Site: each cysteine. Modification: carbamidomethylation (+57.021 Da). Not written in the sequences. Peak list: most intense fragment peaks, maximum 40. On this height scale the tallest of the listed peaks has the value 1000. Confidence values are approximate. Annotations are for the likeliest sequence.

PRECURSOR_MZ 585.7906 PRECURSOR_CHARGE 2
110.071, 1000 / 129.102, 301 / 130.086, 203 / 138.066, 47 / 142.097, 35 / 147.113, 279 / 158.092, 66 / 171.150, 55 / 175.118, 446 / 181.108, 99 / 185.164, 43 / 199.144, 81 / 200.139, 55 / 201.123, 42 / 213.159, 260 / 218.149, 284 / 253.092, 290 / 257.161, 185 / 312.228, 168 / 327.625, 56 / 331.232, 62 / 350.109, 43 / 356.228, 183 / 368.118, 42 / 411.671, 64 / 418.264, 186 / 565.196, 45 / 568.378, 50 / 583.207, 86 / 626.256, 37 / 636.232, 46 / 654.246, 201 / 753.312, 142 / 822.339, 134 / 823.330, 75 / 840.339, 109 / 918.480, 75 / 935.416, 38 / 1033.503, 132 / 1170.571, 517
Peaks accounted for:
ion	m/z
y1 +K	147.113
y2 +A	218.149
y3 +L	331.232
y4 +S	418.264
y9	918.480
y10 +D	1033.503
b2 +HD	253.092
b3 +D	368.118
b5 +NT	583.207
b6 +A	654.246
b6++	327.625
b7 +V	753.312
b8 +S	840.339
y1-H2O	129.102
y1-NH3	130.086
y2-H2O	200.139
y2-NH3	201.123
b3-H2O	350.109
b5-H2O	565.196
b6-H2O	636.232
b8-H2O	822.339
b8-H2O++	411.671
b9-H2O	935.416
precursor	1170.571
immonium H	110.071
Top candidate: HDDNTAVSLAK 0.99
PTMs: none
Molecular formula: C48H79N15O19
Calculated monoisotopic mass: 1169.5677 Da
Precursor mass error: -0.9 ppm
Measured neutral mass: 1169.567 Da
Stretches of unproven order: N4-T5

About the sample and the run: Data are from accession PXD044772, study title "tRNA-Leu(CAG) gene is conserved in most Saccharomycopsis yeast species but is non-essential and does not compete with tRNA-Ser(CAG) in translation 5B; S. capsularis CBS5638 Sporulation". The biological material was derived from Saccharomycopsis capsularis. Conditions of this sample: strain: CBS5638; material: cells; treatment: sporulation; time: 24 days; medium: YM agar. The peptides come from proteins digested with trypsin. The experiment used Q Exactive as its mass spectrometer. The peak lists were processed by MaxQuant, which moves fragments of known charge to their 1+ m/z.